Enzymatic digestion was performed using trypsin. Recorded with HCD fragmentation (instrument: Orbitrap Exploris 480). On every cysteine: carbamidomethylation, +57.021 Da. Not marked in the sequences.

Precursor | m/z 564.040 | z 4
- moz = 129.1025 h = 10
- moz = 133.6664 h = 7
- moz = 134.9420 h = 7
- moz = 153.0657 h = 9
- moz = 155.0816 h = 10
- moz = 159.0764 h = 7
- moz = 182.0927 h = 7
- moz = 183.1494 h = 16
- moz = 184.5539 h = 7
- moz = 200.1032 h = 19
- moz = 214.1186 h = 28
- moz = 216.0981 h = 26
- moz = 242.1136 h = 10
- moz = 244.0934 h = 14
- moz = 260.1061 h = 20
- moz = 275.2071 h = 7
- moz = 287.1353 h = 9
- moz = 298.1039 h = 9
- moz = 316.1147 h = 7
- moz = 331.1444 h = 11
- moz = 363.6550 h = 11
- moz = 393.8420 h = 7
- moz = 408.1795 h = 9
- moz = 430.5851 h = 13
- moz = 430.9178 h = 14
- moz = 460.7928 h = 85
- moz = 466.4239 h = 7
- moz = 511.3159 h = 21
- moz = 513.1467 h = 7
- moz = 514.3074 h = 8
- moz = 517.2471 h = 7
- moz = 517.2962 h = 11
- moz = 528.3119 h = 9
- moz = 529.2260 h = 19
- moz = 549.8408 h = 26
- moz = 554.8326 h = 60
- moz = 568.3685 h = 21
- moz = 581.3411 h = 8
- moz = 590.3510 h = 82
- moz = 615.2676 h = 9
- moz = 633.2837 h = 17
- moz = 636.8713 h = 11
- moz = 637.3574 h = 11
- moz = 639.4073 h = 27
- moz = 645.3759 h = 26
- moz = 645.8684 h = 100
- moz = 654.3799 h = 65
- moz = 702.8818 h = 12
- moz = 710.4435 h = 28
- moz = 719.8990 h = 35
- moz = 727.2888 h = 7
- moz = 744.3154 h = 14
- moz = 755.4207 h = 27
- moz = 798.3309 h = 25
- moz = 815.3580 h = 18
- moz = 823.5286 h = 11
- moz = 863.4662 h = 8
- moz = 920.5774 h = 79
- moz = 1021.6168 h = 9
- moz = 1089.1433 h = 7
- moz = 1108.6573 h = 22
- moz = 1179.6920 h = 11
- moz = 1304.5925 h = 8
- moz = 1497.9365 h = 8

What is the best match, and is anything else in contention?
VNEGESQAMQASTPLAAHRKK
Reliability: 0.99

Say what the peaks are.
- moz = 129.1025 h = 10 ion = y1-18
- moz = 133.6664 h = 7 ion = ?
- moz = 134.9420 h = 7 ion = ?
- moz = 153.0657 h = 9 ion = ?
- moz = 155.0816 h = 10 ion = ?
- moz = 159.0764 h = 7 ion = AS internal
- moz = 182.0927 h = 7 ion = ?
- moz = 183.1494 h = 16 ion = ?
- moz = 184.5539 h = 7 ion = ?
- moz = 200.1032 h = 19 ion = QA internal
- moz = 214.1186 h = 28 ion = b2
- moz = 216.0981 h = 26 ion = SQ internal
- moz = 242.1136 h = 10 ion = ?
- moz = 244.0934 h = 14 ion = NE internal
- moz = 260.1061 h = 20 ion = MQ internal
- moz = 275.2071 h = 7 ion = y2
- moz = 287.1353 h = 9 ion = SQA internal
- moz = 298.1039 h = 9 ion = EGE-18 internal
- moz = 316.1147 h = 7 ion = EGE internal
- moz = 331.1444 h = 11 ion = QAM internal
- moz = 363.6550 h = 11 ion = ?
- moz = 393.8420 h = 7 ion = ?
- moz = 408.1795 h = 9 ion = ?
- moz = 430.5851 h = 13 ion = ?
- moz = 430.9178 h = 14 ion = ?
- moz = 460.7928 h = 85 ion = y8^2+
- moz = 466.4239 h = 7 ion = ?
- moz = 511.3159 h = 21 ion = y9^2+
- moz = 513.1467 h = 7 ion = ?
- moz = 514.3074 h = 8 ion = ?
- moz = 517.2471 h = 7 ion = ?
- moz = 517.2962 h = 11 ion = ?
- moz = 528.3119 h = 9 ion = ?
- moz = 529.2260 h = 19 ion = b5
- moz = 549.8408 h = 26 ion = ?
- moz = 554.8326 h = 60 ion = y10^2+
- moz = 568.3685 h = 21 ion = y4
- moz = 581.3411 h = 8 ion = y11-18^2+
- moz = 590.3510 h = 82 ion = y11^2+
- moz = 615.2676 h = 9 ion = ?
- moz = 633.2837 h = 17 ion = ?
- moz = 636.8713 h = 11 ion = ?
- moz = 637.3574 h = 11 ion = ?
- moz = 639.4073 h = 27 ion = y5
- moz = 645.3759 h = 26 ion = y12-18^2+
- moz = 645.8684 h = 100 ion = y12-17^2+
- moz = 654.3799 h = 65 ion = y12^2+
- moz = 702.8818 h = 12 ion = ?
- moz = 710.4435 h = 28 ion = y6
- moz = 719.8990 h = 35 ion = y13^2+
- moz = 727.2888 h = 7 ion = b7-17
- moz = 744.3154 h = 14 ion = b7
- moz = 755.4207 h = 27 ion = y14^2+
- moz = 798.3309 h = 25 ion = b8-17
- moz = 815.3580 h = 18 ion = b8
- moz = 823.5286 h = 11 ion = y7
- moz = 863.4662 h = 8 ion = ?
- moz = 920.5774 h = 79 ion = y8
- moz = 1021.6168 h = 9 ion = y9
- moz = 1089.1433 h = 7 ion = ?
- moz = 1108.6573 h = 22 ion = y10
- moz = 1179.6920 h = 11 ion = y11
- moz = 1304.5925 h = 8 ion = ?
- moz = 1497.9365 h = 8 ion = ?

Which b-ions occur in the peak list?
b2, b5, b7 and b8.